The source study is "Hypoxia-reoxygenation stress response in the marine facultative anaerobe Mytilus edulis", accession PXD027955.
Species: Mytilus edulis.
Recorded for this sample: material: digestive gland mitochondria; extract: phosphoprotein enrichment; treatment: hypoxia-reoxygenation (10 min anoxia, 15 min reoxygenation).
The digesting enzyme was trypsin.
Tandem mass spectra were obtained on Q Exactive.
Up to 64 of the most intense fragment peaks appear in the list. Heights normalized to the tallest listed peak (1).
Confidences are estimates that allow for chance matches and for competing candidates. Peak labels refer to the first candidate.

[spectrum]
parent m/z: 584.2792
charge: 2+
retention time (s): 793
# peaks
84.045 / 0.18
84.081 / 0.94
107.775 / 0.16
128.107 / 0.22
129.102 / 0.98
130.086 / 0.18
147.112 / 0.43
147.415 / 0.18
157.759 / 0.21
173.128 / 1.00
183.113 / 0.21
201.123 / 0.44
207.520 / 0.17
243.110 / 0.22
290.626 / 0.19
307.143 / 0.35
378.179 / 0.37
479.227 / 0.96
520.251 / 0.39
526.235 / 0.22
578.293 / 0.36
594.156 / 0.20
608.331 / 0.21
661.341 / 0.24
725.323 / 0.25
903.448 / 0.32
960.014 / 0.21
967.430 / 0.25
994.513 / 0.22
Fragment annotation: 147.112 y1 +K | 307.143 y2 +C(+57.02) | 378.179 y3 +A | 479.227 y4 +T | 578.293 y5 +V | 725.323 y6 +M(+15.99) | 967.430 y8 +NQ | 201.123 b2 +VT | 129.102 y1-H2O | 130.086 y1-NH3 | 526.235 y9-NH3²⁺ | 183.113 b2-H2O | 173.128 a2 | 243.110 internal-NQ | 84.045 Q-NH3 immonium | 84.081 K-NH3 immonium
Peptide call: VTNQM(+15.99)VTAC(+57.02)K
Confidence: very high, 99%
Molecular formula: C46H82N14O17S2 | Calculated monoisotopic mass: 1166.5424 Da | Mass error: +1.3 ppm | Matched intensity: 72% | Backbone bonds with an ion: 7 of 9 | Order taken from the database: V1-T2, N3-Q4